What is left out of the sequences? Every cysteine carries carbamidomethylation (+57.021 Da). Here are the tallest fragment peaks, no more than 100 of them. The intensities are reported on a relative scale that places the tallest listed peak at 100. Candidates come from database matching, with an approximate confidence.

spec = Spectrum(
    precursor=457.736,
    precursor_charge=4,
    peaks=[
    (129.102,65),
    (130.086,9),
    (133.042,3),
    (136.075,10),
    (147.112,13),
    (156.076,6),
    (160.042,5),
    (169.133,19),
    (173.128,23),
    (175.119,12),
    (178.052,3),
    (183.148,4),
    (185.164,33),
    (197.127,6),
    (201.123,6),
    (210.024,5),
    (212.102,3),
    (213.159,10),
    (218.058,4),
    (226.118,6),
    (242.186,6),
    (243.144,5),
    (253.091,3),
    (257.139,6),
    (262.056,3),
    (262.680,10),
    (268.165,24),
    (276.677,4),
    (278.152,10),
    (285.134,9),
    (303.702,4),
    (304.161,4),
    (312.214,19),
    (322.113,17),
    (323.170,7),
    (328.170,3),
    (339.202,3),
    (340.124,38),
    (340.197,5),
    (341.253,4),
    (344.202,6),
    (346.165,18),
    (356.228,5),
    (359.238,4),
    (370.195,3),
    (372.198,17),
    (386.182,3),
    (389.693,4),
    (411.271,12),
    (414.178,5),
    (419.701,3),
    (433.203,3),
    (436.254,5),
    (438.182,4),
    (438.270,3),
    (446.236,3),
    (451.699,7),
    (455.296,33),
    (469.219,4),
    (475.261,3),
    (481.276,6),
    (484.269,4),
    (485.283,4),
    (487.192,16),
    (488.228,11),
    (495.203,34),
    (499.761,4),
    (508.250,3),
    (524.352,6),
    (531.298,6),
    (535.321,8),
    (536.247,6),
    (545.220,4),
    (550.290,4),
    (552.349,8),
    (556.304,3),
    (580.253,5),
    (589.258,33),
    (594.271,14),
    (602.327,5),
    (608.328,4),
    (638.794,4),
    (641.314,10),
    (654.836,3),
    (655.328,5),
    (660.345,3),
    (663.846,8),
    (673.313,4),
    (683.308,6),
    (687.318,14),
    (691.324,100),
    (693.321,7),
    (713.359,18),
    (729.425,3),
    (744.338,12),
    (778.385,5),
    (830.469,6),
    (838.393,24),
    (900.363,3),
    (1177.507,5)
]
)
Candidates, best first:
- VIKNPVSDHFPVGCMK | 99%
PTMs: only the fixed ones
Formula: C81H130N22O22S2
Bonds covered: 13 of 15
Protein's organism: Mus musculus
Precursor neutral mass: 1826.915 Da
Stretches of unproven order: V1-I2, S7-D8
Fragment ions:
147.112 → y1
278.152 → y2
438.182 → y3
495.203 → y4
594.271 → y5
691.324 → y6
346.165 → y6²⁺
838.393 → y7
419.701 → y7²⁺
488.228 → y8²⁺
1177.507 → y10
589.258 → y10²⁺
638.794 → y11²⁺
687.318 → y12²⁺
744.338 → y13²⁺
213.159 → b2
341.253 → b3
455.296 → b4
552.349 → b5
276.677 → b5²⁺
129.102 → y1-H2O
130.086 → y1-NH3
580.253 → y10-H2O²⁺
438.270 → b4-NH3
535.321 → b5-NH3
268.165 → b5-NH3²⁺
185.164 → a2
524.352 → a5
169.133 → int PV-CO
197.127 → int PV
212.102 → int NP
218.058 → int GC
242.186 → int IK
243.144 → int KN
253.091 → int DH
257.139 → int HF-CO
285.134 → int HF
322.113 → int SDH-H2O
340.124 → int SDH
340.197 → int KNP
356.228 → int IKN
414.178 → int PVGC
487.192 → int SDHF
536.247 → int PVSDH
545.220 → int PVGCM
683.308 → int PVSDHF
133.042 → imm(C(cam))

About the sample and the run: This one is from Mus musculus. The sample: strain: E14TG2a embryonic stem cells; material: nuclear extract; genotype: 3xHA-E2F6 expressing; treatment: anti-HA immunoprecipitation. Spectrometer: Q Exactive Plus.